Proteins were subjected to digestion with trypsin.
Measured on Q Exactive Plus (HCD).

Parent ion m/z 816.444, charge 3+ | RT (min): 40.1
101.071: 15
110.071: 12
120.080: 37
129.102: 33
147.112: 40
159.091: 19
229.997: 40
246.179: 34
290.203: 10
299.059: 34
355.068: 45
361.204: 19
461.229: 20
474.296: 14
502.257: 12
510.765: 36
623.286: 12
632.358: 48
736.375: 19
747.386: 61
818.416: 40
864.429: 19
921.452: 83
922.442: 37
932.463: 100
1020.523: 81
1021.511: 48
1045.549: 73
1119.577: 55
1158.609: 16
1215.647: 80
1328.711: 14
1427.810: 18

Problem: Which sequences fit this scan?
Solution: TAHQANLQGVVLGLLNADGTIDVK (0.99)

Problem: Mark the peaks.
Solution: y1 at 147.11; y2 at 246.18; y3 at 361.20; y4 at 474.30; y6 at 632.36; y7 at 747.39; y8 at 818.42; y9 at 932.46; y10 at 1045.55; y12 at 1215.65; y14 at 1427.81; b6 at 623.29; b7 at 736.38; b8 at 864.43; b9 at 921.45; b9++ at 461.23; b10 at 1020.52; b10++ at 510.77; b11 at 1119.58; y1-H2O at 129.10; b10-NH3++ at 502.26; immonium Q at 101.07; immonium H at 110.07

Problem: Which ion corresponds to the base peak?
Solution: At m/z 932.463: y9, corresponding to the last 9 residues (NADGTIDVK), charge 1+.

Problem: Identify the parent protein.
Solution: PF03932 family protein CutC (cutC, Q9KU00), residues 82 to 105.